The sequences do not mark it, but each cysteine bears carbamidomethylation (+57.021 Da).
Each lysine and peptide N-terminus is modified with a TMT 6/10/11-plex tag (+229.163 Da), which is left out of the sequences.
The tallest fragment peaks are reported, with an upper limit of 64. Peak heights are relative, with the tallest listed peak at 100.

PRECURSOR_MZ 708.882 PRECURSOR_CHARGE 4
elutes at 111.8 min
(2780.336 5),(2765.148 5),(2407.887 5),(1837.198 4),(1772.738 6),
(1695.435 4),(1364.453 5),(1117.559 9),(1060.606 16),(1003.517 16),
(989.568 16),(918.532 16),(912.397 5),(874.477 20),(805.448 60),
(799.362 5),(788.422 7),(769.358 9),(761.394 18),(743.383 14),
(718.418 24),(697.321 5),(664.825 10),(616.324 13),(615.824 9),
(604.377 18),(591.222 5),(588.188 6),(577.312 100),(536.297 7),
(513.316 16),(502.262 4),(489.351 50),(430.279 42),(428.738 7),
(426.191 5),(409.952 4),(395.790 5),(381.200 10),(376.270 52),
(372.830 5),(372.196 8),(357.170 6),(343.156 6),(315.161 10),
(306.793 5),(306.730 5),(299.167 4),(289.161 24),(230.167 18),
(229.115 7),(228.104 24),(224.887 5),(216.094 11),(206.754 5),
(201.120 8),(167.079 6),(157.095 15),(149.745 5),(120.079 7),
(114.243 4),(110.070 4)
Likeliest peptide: SLM(+15.99)PSLENLDLSQVAAISNDLK (firm, 99%)
Modified residues: oxidation on M3 | Calculated monoisotopic mass: 2831.5356 Da | Cleavages seen: 14 of 21 | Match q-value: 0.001 | Protein: Neurofilament light polypeptide (Nefl, P08551) | Protein positions: 63-84 | Neutral mass: 2831.499 Da | Cleavage: one end was not made by the enzyme
Matched peaks:
201.120  SL internal
216.094  SQ internal
229.115  LD internal
230.167  whole tag
299.167  QVA internal
315.161  SQV internal
343.156  NLD internal
357.170  LEN internal
376.270  y1
430.279  b2
489.351  y2
513.316  b3-64
577.312  b3
604.377  y3
718.418  y4
743.383  b5-18
761.394  b5
788.422  y5-17
805.448  y5
874.477  b6
918.532  y6
989.568  y7
1003.517  b7
1060.606  y8
1117.559  b8

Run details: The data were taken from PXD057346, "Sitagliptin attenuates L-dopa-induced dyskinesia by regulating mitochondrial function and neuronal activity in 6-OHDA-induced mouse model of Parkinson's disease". Species: Mus musculus. Sample details: run type: fraction series; material: striatum; mixed conditions: vehicle + L-dopa and sitagliptin + L-dopa; fraction: fraction 09. Protease: trypsin. Spectra from Orbitrap Exploris 240, fragmentation method HCD.